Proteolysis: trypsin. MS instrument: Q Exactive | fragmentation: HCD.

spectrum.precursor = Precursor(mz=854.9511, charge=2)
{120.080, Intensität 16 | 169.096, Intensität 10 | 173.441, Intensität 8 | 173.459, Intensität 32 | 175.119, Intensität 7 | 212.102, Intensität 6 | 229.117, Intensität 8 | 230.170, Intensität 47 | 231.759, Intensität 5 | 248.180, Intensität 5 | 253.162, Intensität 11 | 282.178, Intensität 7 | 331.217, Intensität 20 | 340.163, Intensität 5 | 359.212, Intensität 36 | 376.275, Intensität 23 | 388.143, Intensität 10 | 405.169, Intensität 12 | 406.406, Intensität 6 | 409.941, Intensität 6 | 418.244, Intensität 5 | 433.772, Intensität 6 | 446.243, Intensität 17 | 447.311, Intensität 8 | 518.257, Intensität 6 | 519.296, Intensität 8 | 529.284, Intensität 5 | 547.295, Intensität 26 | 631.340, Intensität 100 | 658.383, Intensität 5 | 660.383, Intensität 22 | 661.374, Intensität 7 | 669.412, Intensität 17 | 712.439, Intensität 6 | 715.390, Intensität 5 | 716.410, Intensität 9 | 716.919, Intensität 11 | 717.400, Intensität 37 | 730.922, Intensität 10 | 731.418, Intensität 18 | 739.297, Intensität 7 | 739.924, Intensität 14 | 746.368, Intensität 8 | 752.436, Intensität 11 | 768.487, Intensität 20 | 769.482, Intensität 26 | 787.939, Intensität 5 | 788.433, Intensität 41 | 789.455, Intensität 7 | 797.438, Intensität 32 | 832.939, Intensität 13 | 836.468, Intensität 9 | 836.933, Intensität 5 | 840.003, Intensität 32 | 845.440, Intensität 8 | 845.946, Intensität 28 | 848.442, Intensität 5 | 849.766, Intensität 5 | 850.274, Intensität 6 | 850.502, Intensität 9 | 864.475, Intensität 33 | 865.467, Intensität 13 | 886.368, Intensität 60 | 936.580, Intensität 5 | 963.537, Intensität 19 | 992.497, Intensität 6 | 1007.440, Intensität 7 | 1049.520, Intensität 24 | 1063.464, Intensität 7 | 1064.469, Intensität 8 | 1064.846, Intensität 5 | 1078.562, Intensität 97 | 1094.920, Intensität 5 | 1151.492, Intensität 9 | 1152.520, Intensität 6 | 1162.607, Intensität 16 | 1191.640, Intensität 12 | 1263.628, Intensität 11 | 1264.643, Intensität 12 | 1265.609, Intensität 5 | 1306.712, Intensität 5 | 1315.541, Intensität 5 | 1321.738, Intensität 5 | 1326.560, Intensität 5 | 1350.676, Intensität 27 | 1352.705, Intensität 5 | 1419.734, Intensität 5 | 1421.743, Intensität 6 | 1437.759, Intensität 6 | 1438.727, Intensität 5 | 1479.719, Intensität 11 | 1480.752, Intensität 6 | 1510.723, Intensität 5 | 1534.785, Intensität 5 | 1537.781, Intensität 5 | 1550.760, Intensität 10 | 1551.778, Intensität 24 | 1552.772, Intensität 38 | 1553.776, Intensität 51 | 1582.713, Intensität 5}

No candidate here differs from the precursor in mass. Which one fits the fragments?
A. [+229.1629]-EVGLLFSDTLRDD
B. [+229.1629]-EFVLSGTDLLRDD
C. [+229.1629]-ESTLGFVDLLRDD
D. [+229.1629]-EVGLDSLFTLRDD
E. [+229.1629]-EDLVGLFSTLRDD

Which one? C, [+229.1629]-ESTLGFVDLLRDD.

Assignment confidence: 99%
Ion assignments:
405.169 → y3
518.257 → y4
631.340 → y5
746.368 → y6
845.440 → y7
992.497 → y8
1049.520 → y9
1162.607 → y10
1350.676 → y12
359.212 → b1
446.243 → b2
547.295 → b3
660.383 → b4
717.400 → b5
864.475 → b6
963.537 → b7
1078.562 → b8
1191.640 → b9
730.922 → b11^2
788.433 → b12^2
388.143 → y3-17
529.284 → b3-18
331.217 → a1
418.244 → a2
519.296 → a3
836.468 → a6
845.946 → prec-18^2
229.117 → DL internal
120.080 → F immonium
230.170 → intact tag
731.418 → b11^2 iso1